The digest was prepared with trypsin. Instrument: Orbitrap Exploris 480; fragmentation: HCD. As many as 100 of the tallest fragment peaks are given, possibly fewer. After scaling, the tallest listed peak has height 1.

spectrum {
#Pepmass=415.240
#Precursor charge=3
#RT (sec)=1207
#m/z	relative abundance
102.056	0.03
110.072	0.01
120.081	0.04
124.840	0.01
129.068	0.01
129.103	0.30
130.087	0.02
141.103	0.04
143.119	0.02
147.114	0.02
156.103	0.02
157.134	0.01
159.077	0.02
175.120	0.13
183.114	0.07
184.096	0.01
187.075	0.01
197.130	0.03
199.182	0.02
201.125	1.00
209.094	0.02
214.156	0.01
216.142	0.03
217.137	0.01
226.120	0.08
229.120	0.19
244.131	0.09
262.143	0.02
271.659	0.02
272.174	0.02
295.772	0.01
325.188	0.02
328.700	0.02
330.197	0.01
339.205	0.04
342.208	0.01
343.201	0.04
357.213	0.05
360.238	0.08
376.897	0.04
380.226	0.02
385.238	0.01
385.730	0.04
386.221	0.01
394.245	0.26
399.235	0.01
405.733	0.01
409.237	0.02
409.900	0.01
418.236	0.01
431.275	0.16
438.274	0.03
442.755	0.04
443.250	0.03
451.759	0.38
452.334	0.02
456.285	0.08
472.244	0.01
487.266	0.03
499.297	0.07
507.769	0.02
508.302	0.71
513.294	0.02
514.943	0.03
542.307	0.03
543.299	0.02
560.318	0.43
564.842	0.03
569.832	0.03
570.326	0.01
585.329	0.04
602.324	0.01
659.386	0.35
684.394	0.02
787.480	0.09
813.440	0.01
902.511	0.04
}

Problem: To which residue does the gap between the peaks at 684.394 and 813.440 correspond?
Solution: Gap of 129.046 observed, consistent with residue mass 129.043 for glutamate (E).

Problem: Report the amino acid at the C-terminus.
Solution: Arginine (R).

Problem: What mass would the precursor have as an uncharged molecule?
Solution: 1242.698 Da, obtained as 3 × (m/z − 1.00728).

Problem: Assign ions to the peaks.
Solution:
Imm-E 102.056
int(AG) 129.068
y(1) 175.120
a(2) 201.125
y(4)++ 216.142
b(2) 229.120
int(DK) 244.131
y(5)-H2O++ 271.659
y(6)++ 330.197
y(9)+++ 339.205
b(3) 342.208
int(DKV) 343.201
int(LDK) 357.213
y(3) 360.238
y(10)+++ 376.897
y(7)-H2O++ 385.238
y(7)-NH3++ 385.730
y(7)++ 394.245
parent-H2O+++ 409.237
y(4) 431.275
y(8)-H2O++ 442.755
y(8)-NH3++ 443.250
y(8)++ 451.759
int(LDKV) 456.285
int(DKVE) 472.244
y(9)-H2O++ 499.297
y(9)++ 508.302
y(5)-H2O 542.307
y(5) 560.318
y(10)++ 564.842
b(5) 585.329
y(6) 659.386
b(6) 684.394
y(7) 787.480
b(7) 813.440
y(8) 902.511

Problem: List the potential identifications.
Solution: DLLDKVEAGKR [99%]